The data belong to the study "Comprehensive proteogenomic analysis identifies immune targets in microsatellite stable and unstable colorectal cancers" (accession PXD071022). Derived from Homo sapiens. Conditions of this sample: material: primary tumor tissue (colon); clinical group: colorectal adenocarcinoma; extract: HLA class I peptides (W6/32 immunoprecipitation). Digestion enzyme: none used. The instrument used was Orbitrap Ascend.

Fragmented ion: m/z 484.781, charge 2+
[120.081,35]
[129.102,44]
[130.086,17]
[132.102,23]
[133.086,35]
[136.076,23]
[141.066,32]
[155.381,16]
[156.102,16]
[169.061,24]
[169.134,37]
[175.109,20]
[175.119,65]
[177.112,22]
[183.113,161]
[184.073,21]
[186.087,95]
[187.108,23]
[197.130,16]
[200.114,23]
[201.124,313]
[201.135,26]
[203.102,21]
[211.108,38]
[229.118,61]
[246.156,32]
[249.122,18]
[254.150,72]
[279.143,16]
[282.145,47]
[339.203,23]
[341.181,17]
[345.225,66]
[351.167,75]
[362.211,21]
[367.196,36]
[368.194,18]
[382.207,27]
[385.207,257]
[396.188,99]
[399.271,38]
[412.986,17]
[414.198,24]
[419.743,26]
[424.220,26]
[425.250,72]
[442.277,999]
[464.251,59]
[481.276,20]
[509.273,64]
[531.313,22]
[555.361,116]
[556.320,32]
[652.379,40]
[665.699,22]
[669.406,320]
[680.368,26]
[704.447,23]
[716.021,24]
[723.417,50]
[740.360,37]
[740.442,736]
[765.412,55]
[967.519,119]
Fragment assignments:
| m/z | ion |
|---|---|
| 442.277 | y4 |
| 740.442 | y7 |
| 669.406 | y6 |
| 201.124 | a2 |
| 555.361 | y5 |
| 396.188 | b4-H2O |
| 186.087 | AN internal |
| 425.250 | y4-NH3 |
| 345.225 | y3 |
| 175.119 | y1 |
| 509.273 | b5-H2O |
| 229.118 | b2 |
| 282.145 | b3-H2O |
| 652.379 | y6-NH3 |
| 211.108 | b2-H2O |
| 169.134 | PV-CO internal |
| 246.156 | y2 |
| 414.198 | b4 |
| 362.211 | y7-NH3²⁺ |
| 197.130 | PV internal |
Plausible peptides:
- EVANIPVAR - high
Elemental formula: C42H73N13O13 | Calculated mass: 967.5451 Da | Share of listed intensity explained: 65% | Bonds covered: 7 of 8 | Organism: Homo sapiens | Neutral mass: 967.547 Da